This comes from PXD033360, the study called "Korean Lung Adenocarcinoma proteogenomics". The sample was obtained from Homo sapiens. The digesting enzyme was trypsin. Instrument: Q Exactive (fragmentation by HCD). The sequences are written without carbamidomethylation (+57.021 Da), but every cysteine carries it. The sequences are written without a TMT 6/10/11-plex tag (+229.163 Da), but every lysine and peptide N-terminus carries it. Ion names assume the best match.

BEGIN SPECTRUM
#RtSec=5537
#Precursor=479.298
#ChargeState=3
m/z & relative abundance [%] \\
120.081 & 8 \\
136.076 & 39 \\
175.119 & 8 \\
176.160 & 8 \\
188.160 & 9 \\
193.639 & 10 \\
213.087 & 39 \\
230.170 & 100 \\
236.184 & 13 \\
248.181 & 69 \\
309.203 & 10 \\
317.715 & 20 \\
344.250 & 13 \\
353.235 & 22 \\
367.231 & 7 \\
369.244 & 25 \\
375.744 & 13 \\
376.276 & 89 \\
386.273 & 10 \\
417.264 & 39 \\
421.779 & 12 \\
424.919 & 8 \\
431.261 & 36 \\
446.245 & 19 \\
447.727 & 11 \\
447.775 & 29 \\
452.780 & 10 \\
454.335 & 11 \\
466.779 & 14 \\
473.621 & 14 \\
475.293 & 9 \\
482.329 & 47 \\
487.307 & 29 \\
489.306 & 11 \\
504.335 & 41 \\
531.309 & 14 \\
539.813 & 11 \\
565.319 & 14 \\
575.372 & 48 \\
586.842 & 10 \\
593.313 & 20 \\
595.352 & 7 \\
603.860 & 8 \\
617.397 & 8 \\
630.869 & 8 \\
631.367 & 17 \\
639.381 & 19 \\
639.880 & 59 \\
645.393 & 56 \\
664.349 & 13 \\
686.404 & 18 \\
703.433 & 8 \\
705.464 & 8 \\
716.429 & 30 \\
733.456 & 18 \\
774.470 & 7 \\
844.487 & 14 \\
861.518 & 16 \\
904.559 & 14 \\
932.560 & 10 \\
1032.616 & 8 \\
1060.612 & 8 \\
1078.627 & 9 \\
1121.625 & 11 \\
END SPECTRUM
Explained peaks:
y(1) +K 376.276
y(2) +Q 504.335
y(3) +A 575.372
y(4) +Q 703.433
y(5) +A 774.470
b(1) +R 386.273
b(1)^2 193.639
b(4) +LYA 733.456
b(4)^2 367.231
b(5) +Q 861.518
b(5)^2 431.261
b(6) +A 932.560
b(6)^2 466.779
b(7) +Q 1060.612
y(2)-NH3 487.307
y(4)-NH3 686.404
b(2)-NH3 482.329
b(3)-NH3 645.393
b(4)-NH3 716.429
b(5)-NH3 844.487
a(4) 705.464
a(6) 904.559
a(7) 1032.616
prec-NH3^3 473.621
immonium Y 136.076
whole tag 230.170
Likeliest peptide: RLYAQAQK (confidence 0.99)
Mods: only the fixed ones; Matched intensity: 52%; Bond coverage: 6 of 7; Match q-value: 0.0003; Source protein: Tight junction protein ZO-3 (TJP3, O95049); Protein positions: 723-730; Species: Homo sapiens